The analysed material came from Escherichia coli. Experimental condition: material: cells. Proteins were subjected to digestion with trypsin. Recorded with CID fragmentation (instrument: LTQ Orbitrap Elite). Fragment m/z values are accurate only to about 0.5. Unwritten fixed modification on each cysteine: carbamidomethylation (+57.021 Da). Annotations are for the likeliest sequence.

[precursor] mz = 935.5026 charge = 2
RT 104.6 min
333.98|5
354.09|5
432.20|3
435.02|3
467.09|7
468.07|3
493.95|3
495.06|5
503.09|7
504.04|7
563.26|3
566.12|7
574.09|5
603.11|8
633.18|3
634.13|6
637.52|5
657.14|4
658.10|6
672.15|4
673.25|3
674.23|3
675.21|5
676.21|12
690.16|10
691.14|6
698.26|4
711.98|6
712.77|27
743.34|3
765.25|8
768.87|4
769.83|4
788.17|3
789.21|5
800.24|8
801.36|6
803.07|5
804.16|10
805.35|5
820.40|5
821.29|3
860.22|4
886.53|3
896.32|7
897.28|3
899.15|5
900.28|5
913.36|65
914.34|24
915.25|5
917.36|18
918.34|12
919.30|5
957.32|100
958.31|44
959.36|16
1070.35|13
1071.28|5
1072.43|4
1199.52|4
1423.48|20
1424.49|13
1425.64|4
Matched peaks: 333.98 is b3+ | 563.26 is y5+ | 672.15 is b6+ | 675.21 is y6-NH3+ | 712.77 is y13++ | 768.87 is y14++ | 800.24 is b7+ | 860.22 is y8+ | 896.32 is b8-NH3+ | 897.28 is b8-NH3+ M+1 | 913.36 is b8+ | 914.34 is b8+ M+1 | 957.32 is y9+ | 958.31 is y9+ M+1 | 1070.35 is y10+ | 1071.28 is y10+ M+1 | 1423.48 is y13+ | 1424.49 is y13+ M+1
Rank 1: VAYLPQQLPPAEGMTVR
Confidence in the match: 90%
Share of listed intensity explained: 57% | Backbone bonds with an ion: 7 of 16 | Source protein: Iron(3+)-hydroxamate import ATP-binding protein FhuC (fhuC, P07821) | Position in protein: 87-103 | Species: Escherichia coli | Observed mass: 1868.991 Da